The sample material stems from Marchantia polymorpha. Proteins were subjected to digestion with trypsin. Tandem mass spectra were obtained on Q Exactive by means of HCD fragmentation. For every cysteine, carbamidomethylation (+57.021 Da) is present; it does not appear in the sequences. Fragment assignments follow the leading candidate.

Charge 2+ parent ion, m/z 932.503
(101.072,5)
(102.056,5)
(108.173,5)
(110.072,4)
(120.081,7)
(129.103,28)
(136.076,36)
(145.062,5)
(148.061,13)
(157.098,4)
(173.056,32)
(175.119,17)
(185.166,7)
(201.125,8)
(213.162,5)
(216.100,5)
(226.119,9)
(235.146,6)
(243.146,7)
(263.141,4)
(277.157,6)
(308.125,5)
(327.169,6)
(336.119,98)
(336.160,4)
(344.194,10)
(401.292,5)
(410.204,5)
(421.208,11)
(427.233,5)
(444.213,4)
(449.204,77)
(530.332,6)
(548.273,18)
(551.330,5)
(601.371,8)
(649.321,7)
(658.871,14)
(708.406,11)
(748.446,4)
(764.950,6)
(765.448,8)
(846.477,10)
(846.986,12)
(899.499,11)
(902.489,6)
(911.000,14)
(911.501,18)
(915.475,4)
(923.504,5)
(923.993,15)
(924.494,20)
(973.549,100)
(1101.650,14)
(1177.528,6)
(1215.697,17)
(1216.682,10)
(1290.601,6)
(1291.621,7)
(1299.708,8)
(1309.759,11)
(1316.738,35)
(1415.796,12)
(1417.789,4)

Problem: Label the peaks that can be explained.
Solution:
* 175.119 = y1 +R
* 401.292 = y3 +II
* 530.332 = y4 +E
* 601.371 = y5 +A
* 748.446 = y6 +F
* 973.549 = y8 +PQ
* 1101.650 = y9 +K
* 551.330 = y9++
* 1215.697 = y10 +N
* 1316.738 = y11 +T
* 658.871 = y11++
* 1415.796 = y12 +V
* 708.406 = y12++
* 764.950 = y13++ +L
* 846.477 = y14++ +Y
* 173.056 = b1 +(+43.01)-E
* 336.119 = b2 +Y
* 449.204 = b3 +L
* 548.273 = b4 +V
* 649.321 = b5 +T
* 1299.708 = y11-NH3
* 145.062 = a1
* 308.125 = a2
* 421.208 = a3
* 923.504 = prec-H2O++
* 923.993 = prec-NH3++
* 185.166 = int(LV-CO)
* 201.125 = int(VT)
* 213.162 = int(LV)
* 216.100 = int(TN)
* 226.119 = int(PQ)
* 243.146 = int(NK)
* 277.157 = int(YL)
* 344.194 = int(TNK)
* 101.072 = Q immonium
* 102.056 = E immonium
* 120.081 = F immonium
* 136.076 = Y immonium
* 765.448 = y13++ isotope
* 846.986 = y14++ isotope
* 924.494 = prec-NH3++ isotope

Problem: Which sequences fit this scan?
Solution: (+43.01)-EYLVTNKPQFAEIIR [0.90]

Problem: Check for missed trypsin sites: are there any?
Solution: None.

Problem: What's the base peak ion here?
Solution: Peak at m/z 973.549, assigned y8: the last 8 residues (PQFAEIIR), charge 1+.